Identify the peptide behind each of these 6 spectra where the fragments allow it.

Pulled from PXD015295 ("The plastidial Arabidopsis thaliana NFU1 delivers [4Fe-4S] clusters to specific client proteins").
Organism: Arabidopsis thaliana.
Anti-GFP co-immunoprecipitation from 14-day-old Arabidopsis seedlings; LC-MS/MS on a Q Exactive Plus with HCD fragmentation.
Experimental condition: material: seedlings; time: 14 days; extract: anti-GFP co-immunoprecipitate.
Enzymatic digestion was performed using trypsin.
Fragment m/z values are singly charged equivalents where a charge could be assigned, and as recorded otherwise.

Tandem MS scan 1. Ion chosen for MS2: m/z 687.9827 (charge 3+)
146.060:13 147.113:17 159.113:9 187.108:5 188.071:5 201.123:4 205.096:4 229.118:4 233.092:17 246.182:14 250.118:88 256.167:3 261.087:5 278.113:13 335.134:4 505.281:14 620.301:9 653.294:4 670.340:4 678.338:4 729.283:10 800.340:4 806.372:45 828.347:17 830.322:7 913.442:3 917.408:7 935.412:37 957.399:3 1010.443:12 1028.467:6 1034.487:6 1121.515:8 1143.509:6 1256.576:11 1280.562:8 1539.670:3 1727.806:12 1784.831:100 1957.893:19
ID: unknown

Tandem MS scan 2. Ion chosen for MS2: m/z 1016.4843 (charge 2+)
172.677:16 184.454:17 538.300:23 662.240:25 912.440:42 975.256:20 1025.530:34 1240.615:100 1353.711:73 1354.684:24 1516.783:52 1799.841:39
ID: TNDNAYINTLSGQ(+0.98)TSYLR, more likely than not
Explained peaks: 538.300 [y_4+] | 662.240 [b_6-NH3+] | 912.440 [y_8+] | 1025.530 [y_9+] | 1240.615 [y_11+] | 1353.711 [y_12+] | 1516.783 [y_13+] | 1799.841 [y_16-NH3+]

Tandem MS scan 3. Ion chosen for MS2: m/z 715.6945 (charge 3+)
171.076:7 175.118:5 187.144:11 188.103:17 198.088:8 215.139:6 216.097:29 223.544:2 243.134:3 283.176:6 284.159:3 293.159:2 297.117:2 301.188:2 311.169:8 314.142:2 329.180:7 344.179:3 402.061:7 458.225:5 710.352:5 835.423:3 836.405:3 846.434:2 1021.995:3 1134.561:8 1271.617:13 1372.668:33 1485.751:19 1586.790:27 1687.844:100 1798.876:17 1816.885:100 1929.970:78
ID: NTLETTLTHSSGPASYGRPR, highly likely
Precursor error: +0.3 ppm
Explained peaks: 175.118 [y_1+] | 187.144 [internal-TL-CO] | 188.103 [a_2+] | 198.088 [b_2-H2O+] | 215.139 [internal-TL] | 216.097 [b_2+] | 243.134 [internal-LE] | 301.188 [a_3+] | 311.169 [b_3-H2O+] | 329.180 [b_3+] | 344.179 [internal-TLE] | 458.225 [b_4+] | 835.423 [y_16-H2O++] | 1134.561 [y_11+] | 1271.617 [y_12+] | 1372.668 [y_13+] | 1485.751 [y_14+] | 1586.790 [y_15+] | 1687.844 [y_16+] | 1798.876 [y_17-H2O+] | 1816.885 [y_17+] | 1929.970 [y_18+]

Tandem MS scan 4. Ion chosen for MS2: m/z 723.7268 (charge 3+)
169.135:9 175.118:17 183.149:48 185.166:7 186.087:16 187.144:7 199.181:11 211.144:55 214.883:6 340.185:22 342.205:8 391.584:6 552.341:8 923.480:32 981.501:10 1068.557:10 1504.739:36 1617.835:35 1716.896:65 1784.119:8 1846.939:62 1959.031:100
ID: LPLEVITNGFQISPEEARR, highly likely
Precursor error: -0.2 ppm
Explained peaks: 175.118 [y_1+] | 183.149 [a_2+] | 211.144 [b_2+] | 340.185 [internal-PLE] | 342.205 [internal-LEV] | 552.341 [b_5+] | 923.480 [y_16++] | 1068.557 [y_9-NH3+] | 1504.739 [y_13+] | 1617.835 [y_14+] | 1716.896 [y_15+] | 1959.031 [y_17+]

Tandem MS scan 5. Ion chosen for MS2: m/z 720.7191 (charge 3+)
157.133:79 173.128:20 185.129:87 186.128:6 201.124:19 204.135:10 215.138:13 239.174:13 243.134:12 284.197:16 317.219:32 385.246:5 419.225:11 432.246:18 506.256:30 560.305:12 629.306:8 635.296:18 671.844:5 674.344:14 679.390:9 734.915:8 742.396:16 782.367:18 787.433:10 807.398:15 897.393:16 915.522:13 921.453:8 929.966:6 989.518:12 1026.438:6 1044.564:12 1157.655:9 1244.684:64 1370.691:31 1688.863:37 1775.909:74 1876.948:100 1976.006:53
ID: ALVTSSDEISLEKLNGAN(+0.98)GLK, almost certain
Precursor error: +1.5 ppm
Explained peaks: 157.133 [a_2+] | 173.128 [internal-VT-CO] | 185.129 [b_2+] | 201.124 [internal-VT] | 215.138 [internal-EI-CO] | 243.134 [internal-EI] | 284.197 [b_3+] | 317.219 [y_3+] | 385.246 [b_4+] | 432.246 [y_4+] | 560.305 [y_6+] | 674.344 [b_7+] | 679.390 [y_13++] | 734.915 [y_14-H2O++] | 787.433 [y_8+] | 915.522 [y_9+] | 929.966 [y_18-H2O++] | 1044.564 [y_10+] | 1157.655 [y_11+] | 1244.684 [y_12+] | 1688.863 [y_16+] | 1775.909 [y_17+] | 1876.948 [y_18+] | 1976.006 [y_19+]

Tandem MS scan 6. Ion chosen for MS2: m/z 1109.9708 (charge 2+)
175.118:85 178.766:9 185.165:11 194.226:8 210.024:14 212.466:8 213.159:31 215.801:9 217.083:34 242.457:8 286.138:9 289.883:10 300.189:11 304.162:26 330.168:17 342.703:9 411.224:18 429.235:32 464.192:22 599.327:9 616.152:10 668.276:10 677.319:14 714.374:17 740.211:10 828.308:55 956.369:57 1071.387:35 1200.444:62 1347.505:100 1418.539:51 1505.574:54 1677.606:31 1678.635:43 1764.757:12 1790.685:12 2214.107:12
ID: VISELGDSAFEDQC(+47.98)GRC(+57.02)ER, highly likely
Precursor error: +0.2 ppm
Explained peaks: 175.118 [y_1+] | 185.165 [a_2+] | 213.159 [b_2+] | 217.083 [internal-SE] | 286.138 [internal-LGD] | 300.189 [b_3+] | 304.162 [y_2+] | 330.168 [internal-ISE] | 411.224 [b_4-H2O+] | 429.235 [b_4+] | 464.192 [y_3+] | 677.319 [y_5+] | 714.374 [b_7+] | 828.308 [y_6+] | 956.369 [y_7+] | 1071.387 [y_8+] | 1200.444 [y_9+] | 1347.505 [y_10+] | 1418.539 [y_11+] | 1505.574 [y_12+] | 1677.606 [y_14+] | 1790.685 [y_15+]